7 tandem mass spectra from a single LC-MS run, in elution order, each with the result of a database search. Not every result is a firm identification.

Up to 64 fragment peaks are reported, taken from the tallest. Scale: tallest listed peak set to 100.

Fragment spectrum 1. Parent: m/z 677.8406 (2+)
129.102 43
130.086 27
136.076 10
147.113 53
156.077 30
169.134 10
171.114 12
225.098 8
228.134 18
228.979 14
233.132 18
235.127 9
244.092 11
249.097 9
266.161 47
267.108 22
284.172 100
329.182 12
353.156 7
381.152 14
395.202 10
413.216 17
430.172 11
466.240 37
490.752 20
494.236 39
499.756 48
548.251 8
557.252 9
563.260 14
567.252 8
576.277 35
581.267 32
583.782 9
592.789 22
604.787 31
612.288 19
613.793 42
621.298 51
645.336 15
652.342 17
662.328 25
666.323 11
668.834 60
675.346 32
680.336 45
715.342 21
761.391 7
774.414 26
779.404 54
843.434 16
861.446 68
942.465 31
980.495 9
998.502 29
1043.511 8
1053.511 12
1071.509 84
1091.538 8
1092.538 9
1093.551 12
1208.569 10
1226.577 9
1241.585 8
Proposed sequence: not identified

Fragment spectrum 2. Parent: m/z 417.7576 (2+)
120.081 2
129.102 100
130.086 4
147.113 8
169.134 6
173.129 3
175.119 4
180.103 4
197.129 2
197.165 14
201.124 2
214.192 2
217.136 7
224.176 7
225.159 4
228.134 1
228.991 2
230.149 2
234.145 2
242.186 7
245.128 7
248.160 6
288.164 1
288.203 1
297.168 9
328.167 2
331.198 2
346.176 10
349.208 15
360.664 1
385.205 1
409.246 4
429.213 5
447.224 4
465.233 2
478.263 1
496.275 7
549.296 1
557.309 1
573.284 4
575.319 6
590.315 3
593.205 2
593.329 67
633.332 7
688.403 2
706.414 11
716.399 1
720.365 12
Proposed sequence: KLPFTTK
Confidence in the match: 98%
Other possibilities: n/a
Elemental formula: C40H67N9O10; Calculated mass: 833.5011 Da
Fragment annotation:
120.081 2 Imm-F
129.102 100 y1-H2O+
130.086 4 y1-NH3+
147.113 8 y1+
169.134 6 ?
173.129 3 ?
175.119 4 ?
180.103 4 ?
197.129 2 ?
197.165 14 ?
201.124 2 ?
214.192 2 a2+
217.136 7 internal PF-CO
224.176 7 b2-H2O+
225.159 4 b2-NH3+
228.134 1 ?
228.991 2 ?
230.149 2 y2-H2O+
234.145 2 ?
242.186 7 b2+
245.128 7 internal PF
248.160 6 y2+
288.164 1 y5-H2O++
288.203 1 ?
297.168 9 y5++
328.167 2 internal PFT-H2O
331.198 2 y3-H2O+
346.176 10 internal PFT
349.208 15 y3+
360.664 1 ?
385.205 1 ?
409.246 4 prec-NH3++
429.213 5 ?
447.224 4 internal PFTT
465.233 2 ?
478.263 1 y4-H2O+
496.275 7 y4+
549.296 1 ?
557.309 1 ?
573.284 4 ?
575.319 6 y5-H2O+
590.315 3 ?
593.205 2 ?
593.329 67 y5+
633.332 7 ?
688.403 2 b6+
706.414 11 y6+
716.399 1 ?
720.365 12 ?

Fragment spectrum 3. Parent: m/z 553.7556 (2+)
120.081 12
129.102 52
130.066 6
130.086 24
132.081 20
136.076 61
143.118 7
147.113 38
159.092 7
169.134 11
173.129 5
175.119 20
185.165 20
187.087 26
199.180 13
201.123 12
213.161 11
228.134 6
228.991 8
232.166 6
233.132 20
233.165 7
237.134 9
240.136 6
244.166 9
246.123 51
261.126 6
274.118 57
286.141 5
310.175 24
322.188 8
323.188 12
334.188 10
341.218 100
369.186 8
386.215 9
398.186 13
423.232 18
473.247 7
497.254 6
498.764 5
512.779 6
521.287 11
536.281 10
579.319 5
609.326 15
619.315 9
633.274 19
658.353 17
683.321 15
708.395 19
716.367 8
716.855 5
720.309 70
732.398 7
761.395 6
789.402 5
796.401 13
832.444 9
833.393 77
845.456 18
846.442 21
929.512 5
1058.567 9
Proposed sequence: SWLSC(+57.02)SPNR
Confidence in the match: 98%
Other possibilities: n/a
Elemental formula: C46H71N15O15S; Calculated mass: 1105.4975 Da
Fragment annotation:
120.081 12 ?
129.102 52 ?
130.066 6 ?
130.086 24 ?
132.081 20 ?
136.076 61 ?
143.118 7 ?
147.113 38 ?
159.092 7 Imm-W
169.134 11 ?
173.129 5 ?
175.119 20 y1+
185.165 20 ?
187.087 26 ?
199.180 13 ?
201.123 12 ?
213.161 11 ?
228.134 6 ?
228.991 8 ?
232.166 6 ?
233.132 20 ?
233.165 7 ?
237.134 9 ?
240.136 6 ?
244.166 9 ?
246.123 51 a2+
261.126 6 ?
274.118 57 b2+
286.141 5 ?
310.175 24 ?
322.188 8 ?
323.188 12 ?
334.188 10 ?
341.218 100 ?
369.186 8 ?
386.215 9 y3+
398.186 13 ?
423.232 18 ?
473.247 7 y4+
497.254 6 ?
498.764 5 ?
512.779 6 ?
521.287 11 ?
536.281 10 ?
579.319 5 ?
609.326 15 ?
619.315 9 ?
633.274 19 y5+
658.353 17 ?
683.321 15 ?
708.395 19 ?
716.367 8 ?
716.855 5 ?
720.309 70 y6+
732.398 7 ?
761.395 6 ?
789.402 5 ?
796.401 13 ?
832.444 9 ?
833.393 77 y7+
845.456 18 ?
846.442 21 ?
929.512 5 ?
1058.567 9 ?

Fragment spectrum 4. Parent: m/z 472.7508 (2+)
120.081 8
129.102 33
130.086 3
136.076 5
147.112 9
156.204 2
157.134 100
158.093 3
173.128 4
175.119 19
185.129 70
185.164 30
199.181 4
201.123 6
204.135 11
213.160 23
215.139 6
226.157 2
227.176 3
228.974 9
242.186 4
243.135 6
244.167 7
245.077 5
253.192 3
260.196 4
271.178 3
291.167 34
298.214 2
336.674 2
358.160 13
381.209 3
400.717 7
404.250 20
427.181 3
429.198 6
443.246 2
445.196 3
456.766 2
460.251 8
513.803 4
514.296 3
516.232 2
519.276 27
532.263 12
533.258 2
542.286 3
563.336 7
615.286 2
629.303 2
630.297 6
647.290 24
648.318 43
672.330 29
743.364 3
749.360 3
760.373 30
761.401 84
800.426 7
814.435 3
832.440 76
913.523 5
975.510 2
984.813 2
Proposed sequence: AILDGNWR
Confidence in the match: 50%
Other possibilities: n/a
Fragment annotation:
120.081 8 ?
129.102 33 ?
130.086 3 ?
136.076 5 ?
147.112 9 ?
156.204 2 ?
157.134 100 a2+
158.093 3 y1-NH3+
173.128 4 ?
175.119 19 y1+
185.129 70 b2+
185.164 30 ?
199.181 4 ?
201.123 6 ?
204.135 11 ?
213.160 23 ?
215.139 6 ?
226.157 2 ?
227.176 3 ?
228.974 9 ?
242.186 4 ?
243.135 6 ?
244.167 7 ?
245.077 5 ?
253.192 3 ?
260.196 4 ?
271.178 3 ?
291.167 34 ?
298.214 2 b3+
336.674 2 ?
358.160 13 ?
381.209 3 ?
400.717 7 ?
404.250 20 ?
427.181 3 ?
429.198 6 ?
443.246 2 ?
445.196 3 ?
456.766 2 ?
460.251 8 ?
513.803 4 ?
514.296 3 ?
516.232 2 ?
519.276 27 ?
532.263 12 y4+
533.258 2 ?
542.286 3 ?
563.336 7 ?
615.286 2 ?
629.303 2 ?
630.297 6 ?
647.290 24 y5+
648.318 43 ?
672.330 29 ?
743.364 3 ?
749.360 3 ?
760.373 30 y6+
761.401 84 ?
800.426 7 ?
814.435 3 ?
832.440 76 ?
913.523 5 ?
975.510 2 ?
984.813 2 ?

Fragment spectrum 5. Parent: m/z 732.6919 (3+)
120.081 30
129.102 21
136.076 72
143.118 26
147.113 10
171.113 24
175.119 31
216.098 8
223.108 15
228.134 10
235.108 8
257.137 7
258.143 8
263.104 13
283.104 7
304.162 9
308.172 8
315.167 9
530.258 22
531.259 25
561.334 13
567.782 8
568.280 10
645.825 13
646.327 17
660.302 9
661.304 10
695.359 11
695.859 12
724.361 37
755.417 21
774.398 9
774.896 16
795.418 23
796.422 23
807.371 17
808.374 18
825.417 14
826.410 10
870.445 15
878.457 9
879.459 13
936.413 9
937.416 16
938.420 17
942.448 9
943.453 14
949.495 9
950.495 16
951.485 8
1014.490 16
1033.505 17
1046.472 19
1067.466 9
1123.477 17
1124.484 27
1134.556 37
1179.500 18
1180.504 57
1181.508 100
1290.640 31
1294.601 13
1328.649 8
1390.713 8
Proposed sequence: unassigned

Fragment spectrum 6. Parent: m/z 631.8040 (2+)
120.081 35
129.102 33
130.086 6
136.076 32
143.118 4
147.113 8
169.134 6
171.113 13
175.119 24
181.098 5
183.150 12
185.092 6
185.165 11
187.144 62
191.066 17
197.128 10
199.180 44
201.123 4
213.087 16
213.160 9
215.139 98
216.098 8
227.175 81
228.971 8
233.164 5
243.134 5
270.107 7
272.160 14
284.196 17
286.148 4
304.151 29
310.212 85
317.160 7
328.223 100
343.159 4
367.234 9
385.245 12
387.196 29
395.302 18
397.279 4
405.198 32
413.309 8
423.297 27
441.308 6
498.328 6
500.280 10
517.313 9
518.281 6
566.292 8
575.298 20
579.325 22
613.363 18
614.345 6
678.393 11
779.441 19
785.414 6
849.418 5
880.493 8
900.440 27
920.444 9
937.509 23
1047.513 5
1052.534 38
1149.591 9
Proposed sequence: GGTFDGDLIPDR
Confidence in the match: 90%
Other possibilities: n/a
Elemental formula: C54H83N15O20; Calculated mass: 1261.5939 Da
Fragment annotation:
120.081 35 Imm-F
129.102 33 ?
130.086 6 ?
136.076 32 ?
143.118 4 ?
147.113 8 ?
169.134 6 ?
171.113 13 ?
175.119 24 y1+
181.098 5 ?
183.150 12 ?
185.092 6 ?
185.165 11 ?
187.144 62 ?
191.066 17 ?
197.128 10 ?
199.180 44 ?
201.123 4 ?
213.087 16 ?
213.160 9 ?
215.139 98 ?
216.098 8 b3+
227.175 81 ?
228.971 8 ?
233.164 5 ?
243.134 5 ?
270.107 7 ?
272.160 14 ?
284.196 17 ?
286.148 4 ?
304.151 29 ?
310.212 85 ?
317.160 7 ?
328.223 100 ?
343.159 4 ?
367.234 9 ?
385.245 12 ?
387.196 29 y3+
395.302 18 ?
397.279 4 ?
405.198 32 ?
413.309 8 ?
423.297 27 ?
441.308 6 ?
498.328 6 ?
500.280 10 y4+
517.313 9 ?
518.281 6 ?
566.292 8 ?
575.298 20 ?
579.325 22 ?
613.363 18 y5+
614.345 6 ?
678.393 11 ?
779.441 19 ?
785.414 6 y7+
849.418 5 ?
880.493 8 ?
900.440 27 y8+
920.444 9 ?
937.509 23 ?
1047.513 5 y9+
1052.534 38 ?
1149.591 9 ?

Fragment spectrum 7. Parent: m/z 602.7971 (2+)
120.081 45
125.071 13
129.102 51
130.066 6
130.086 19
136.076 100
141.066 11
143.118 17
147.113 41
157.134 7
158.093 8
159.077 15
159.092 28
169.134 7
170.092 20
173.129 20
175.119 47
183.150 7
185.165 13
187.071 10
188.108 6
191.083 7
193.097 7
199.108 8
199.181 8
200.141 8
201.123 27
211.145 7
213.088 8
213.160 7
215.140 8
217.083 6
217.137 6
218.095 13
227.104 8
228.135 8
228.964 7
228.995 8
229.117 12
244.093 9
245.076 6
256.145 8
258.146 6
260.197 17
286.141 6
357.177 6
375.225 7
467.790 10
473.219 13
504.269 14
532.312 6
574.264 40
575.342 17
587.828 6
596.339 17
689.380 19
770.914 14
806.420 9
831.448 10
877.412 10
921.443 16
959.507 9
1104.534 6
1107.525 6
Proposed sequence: NMQDLVEDLK
Confidence in the match: 90%
Other possibilities: n/a
Elemental formula: C50H85N13O19S; Calculated mass: 1203.5805 Da
Fragment annotation:
120.081 45 ?
125.071 13 ?
129.102 51 y1-H2O+
130.066 6 ?
130.086 19 y1-NH3+
136.076 100 ?
141.066 11 ?
143.118 17 ?
147.113 41 y1+
157.134 7 ?
158.093 8 ?
159.077 15 ?
159.092 28 ?
169.134 7 ?
170.092 20 ?
173.129 20 ?
175.119 47 ?
183.150 7 ?
185.165 13 ?
187.071 10 ?
188.108 6 ?
191.083 7 ?
193.097 7 ?
199.108 8 ?
199.181 8 ?
200.141 8 ?
201.123 27 ?
211.145 7 ?
213.088 8 ?
213.160 7 ?
215.140 8 ?
217.083 6 ?
217.137 6 ?
218.095 13 a2+
227.104 8 ?
228.135 8 ?
228.964 7 ?
228.995 8 ?
229.117 12 ?
244.093 9 ?
245.076 6 ?
256.145 8 ?
258.146 6 ?
260.197 17 y2+
286.141 6 ?
357.177 6 ?
375.225 7 y3+
467.790 10 ?
473.219 13 ?
504.269 14 y4+
532.312 6 ?
574.264 40 ?
575.342 17 ?
587.828 6 ?
596.339 17 ?
689.380 19 ?
770.914 14 ?
806.420 9 ?
831.448 10 y7+
877.412 10 ?
921.443 16 ?
959.507 9 y8+
1104.534 6 ?
1107.525 6 ?

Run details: The sample: organism: Metallosphaera javensis and Candidatus Micrarchaeota ARM-1; material: whole cells; treatment: co-culture with symbiont ARM-1. The peptides result from digestion with trypsin. Fragmentation by HCD; spectra measured on Orbitrap Exploris 480.